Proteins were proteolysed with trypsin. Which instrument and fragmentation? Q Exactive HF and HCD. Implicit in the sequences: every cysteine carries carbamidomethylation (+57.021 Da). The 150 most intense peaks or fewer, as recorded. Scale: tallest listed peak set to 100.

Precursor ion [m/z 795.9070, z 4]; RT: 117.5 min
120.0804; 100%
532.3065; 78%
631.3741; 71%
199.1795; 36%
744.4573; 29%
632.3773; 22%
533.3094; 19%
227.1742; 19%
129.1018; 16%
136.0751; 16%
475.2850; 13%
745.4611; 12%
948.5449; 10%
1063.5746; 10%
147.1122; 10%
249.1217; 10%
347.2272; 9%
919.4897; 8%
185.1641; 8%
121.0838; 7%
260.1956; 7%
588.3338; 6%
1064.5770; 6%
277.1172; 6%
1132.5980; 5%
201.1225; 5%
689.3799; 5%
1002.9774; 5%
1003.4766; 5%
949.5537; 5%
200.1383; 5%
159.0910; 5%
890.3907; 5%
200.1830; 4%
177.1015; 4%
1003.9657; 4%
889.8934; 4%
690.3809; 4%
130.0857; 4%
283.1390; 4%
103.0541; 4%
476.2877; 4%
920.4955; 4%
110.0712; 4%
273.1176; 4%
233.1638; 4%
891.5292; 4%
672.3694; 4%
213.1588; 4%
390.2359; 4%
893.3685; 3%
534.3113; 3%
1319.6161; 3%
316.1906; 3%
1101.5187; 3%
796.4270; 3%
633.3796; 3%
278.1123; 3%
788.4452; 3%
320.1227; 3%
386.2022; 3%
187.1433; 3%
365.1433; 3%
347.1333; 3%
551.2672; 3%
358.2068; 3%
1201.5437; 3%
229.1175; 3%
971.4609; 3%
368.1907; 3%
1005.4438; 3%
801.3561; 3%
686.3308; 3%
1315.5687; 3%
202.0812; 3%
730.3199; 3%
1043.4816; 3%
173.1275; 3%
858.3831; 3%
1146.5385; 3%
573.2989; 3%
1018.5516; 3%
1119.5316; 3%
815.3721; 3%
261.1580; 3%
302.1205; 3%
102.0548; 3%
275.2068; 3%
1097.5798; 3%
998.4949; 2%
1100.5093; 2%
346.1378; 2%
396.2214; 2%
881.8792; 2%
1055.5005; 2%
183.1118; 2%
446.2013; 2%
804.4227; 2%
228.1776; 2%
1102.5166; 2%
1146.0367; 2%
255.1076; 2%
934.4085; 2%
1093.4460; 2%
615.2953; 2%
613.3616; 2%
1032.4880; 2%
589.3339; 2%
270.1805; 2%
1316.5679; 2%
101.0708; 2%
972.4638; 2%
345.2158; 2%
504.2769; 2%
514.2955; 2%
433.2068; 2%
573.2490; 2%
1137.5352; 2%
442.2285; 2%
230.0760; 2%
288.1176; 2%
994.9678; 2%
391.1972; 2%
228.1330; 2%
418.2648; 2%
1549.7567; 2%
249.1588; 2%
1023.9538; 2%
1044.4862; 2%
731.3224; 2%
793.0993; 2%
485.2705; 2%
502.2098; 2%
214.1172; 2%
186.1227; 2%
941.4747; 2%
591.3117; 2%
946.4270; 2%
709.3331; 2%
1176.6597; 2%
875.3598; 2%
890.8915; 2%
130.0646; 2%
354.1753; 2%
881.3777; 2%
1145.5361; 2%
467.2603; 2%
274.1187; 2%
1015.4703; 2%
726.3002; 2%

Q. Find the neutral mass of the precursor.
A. 3179.599 Da [(m/z − 1.00728) × 4].

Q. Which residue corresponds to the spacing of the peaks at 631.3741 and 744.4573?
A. The residue matching the gap of 113.0832 is leucine or isoleucine (L/I), residue mass 113.0841.

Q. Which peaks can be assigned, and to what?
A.
147.1122: y1 +K
260.1956: y2 +L
347.2272: y3 +S
418.2648: y4 +A
475.2850: y5 +G
532.3065: y6 +G
631.3741: y7 +V
316.1906: y7 2+
744.4573: y8 +L
891.5292: y9 +F
948.5449: y10 +G
1063.5746: y11 +D
1176.6597: y12 +I
1549.7567: y15 +EED
227.1742: b2 +II
390.2359: b3 +Y
504.2769: b5 +GG
591.3117: b6 +S
804.4227: b8 +VN
1119.5316: b12
1319.6161: b14 +AE
1002.9774: b20 2+
1145.5361: b23 2+ +IDG
129.1018: y1-H2O
130.0857: y1-NH3
201.1225: y4-NH3 2+
514.2955: y6-H2O
613.3616: y7-H2O
573.2989: b6-H2O
672.3694: b7-H2O
1015.4703: b11-NH3
1101.5187: b12-H2O
199.1795: a2
476.2877: a5
185.1641: LV-CO internal
186.1227: VN-CO internal
200.1383: AK internal
202.0812: NS internal
213.1588: LV internal
214.1172: VN internal
229.1175: DI internal
233.1638: FL-CO internal
255.1076: NSA-H2O internal
261.1580: FL internal
270.1805: LVG internal
273.1176: NSA internal
278.1123: YGG internal
288.1176: SAE internal
320.1227: DGF internal
365.1433: YGGS internal
391.1972: IYGG internal
433.2068: IDGF internal
502.2098: KEED internal
102.0548: immonium E
120.0804: immonium F
136.0751: immonium Y
121.0838: immonium F isotope
200.1830: a2 isotope
228.1776: b2 isotope
533.3094: y6 isotope
534.3113: y6 2nd isotope
632.3773: y7 isotope
633.3796: y7 2nd isotope
745.4611: y8 isotope
949.5537: y10 isotope
1003.4766: b20 2+ isotope
1064.5770: y11 isotope
1102.5166: b12-H2O isotope
1146.0367: b23 2+ isotope
1146.5385: b23 2+ 2nd isotope

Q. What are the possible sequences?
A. IIYGGSVNGGNSAELAKEEDIDGFLVGGASLK (0.99)

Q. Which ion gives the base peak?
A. m/z: 120.0804 | Ion: immonium F | Description: the immonium ion of phenylalanine

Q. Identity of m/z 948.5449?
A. The peak at m/z 948.5449 is y10: the last 10 residues (GFLVGGASLK), charge 1+.